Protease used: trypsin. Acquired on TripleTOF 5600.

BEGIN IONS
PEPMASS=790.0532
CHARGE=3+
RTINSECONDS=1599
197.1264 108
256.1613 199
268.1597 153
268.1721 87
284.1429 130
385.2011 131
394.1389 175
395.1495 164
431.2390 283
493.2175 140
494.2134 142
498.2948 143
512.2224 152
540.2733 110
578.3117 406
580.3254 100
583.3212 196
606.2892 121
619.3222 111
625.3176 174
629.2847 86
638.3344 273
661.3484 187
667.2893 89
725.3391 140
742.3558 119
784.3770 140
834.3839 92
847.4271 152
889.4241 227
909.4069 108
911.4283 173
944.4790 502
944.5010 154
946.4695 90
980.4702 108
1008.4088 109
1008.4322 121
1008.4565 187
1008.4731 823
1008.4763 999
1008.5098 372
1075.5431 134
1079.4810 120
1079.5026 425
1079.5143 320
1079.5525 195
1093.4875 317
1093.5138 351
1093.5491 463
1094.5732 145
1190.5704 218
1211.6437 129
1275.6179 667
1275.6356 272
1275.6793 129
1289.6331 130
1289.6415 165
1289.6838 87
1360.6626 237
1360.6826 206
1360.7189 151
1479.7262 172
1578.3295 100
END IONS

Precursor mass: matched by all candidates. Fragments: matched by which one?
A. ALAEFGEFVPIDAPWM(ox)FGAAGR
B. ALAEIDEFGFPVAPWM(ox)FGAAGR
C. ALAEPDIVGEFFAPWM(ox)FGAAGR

ALAEIDEFGFPVAPWM(ox)FGAAGR, listed as B. Totals of matched b and y ions: 10 for A, 18 for B and 10 for C.

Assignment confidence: near certain
Peak annotations: 256.1613: b3+; 385.2011: b4+; 431.2390: y5+; 498.2948: b5+; 578.3117: y6+; 725.3391: y7+; 742.3558: b7+; 784.3770: precursor-NH3+++; 847.4271: y8-CH4SO+; 889.4241: b8+; 911.4283: y8+; 944.4790: y9-CH4SO+; 946.4695: b9+; 1008.4731: y9+; 1079.5143: y10+; 1093.5138: b10+; 1190.5704: b11+; 1275.6356: y12+; 1289.6415: b12+; 1360.6826: b13+; 1479.7262: y14+